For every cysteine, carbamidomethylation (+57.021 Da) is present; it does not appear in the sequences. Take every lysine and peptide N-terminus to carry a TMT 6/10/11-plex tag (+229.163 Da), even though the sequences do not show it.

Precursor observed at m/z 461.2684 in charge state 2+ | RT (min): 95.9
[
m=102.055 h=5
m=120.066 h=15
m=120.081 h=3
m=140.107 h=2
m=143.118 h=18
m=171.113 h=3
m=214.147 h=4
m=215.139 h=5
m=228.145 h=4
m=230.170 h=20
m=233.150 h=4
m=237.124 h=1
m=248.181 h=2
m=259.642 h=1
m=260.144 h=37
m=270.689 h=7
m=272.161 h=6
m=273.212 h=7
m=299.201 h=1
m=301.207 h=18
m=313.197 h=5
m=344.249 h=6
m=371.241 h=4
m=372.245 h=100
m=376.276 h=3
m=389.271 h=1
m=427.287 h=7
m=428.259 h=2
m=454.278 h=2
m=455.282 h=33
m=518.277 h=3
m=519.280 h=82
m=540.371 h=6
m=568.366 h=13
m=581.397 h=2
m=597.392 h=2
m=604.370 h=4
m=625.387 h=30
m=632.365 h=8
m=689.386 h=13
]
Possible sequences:
1) AAM[Oxidation]LGIT, probability 0.99
PTMs: oxidation on M3
Formula: C37[13C]4H73N8[15N]O12S
Calculated monoisotopic mass: 920.5204 Da
Marked peaks:
102.055,y(1)-H2O
120.066,y(1)
143.118,int LG-CO
171.113,int LG
215.139,y(2)-H2O
230.170,intact tag
233.150,y(2)
272.161,y(3)-H2O
273.212,a(1)
301.207,b(1)
344.249,a(2)
372.245,b(2)
455.282,b(3)-CH4SO
519.280,b(3)
568.366,b(4)-CH4SO
604.370,a(4)
625.387,b(5)-CH4SO
632.365,b(4)
689.386,b(5)

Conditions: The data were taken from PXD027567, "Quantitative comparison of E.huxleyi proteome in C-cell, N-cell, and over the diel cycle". The sample originates from Emiliania huxleyi. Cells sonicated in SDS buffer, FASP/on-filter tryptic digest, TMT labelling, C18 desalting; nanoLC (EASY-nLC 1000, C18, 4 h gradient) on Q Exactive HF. Enzyme: trypsin. Tandem mass spectra were obtained on Q Exactive HF by means of HCD fragmentation.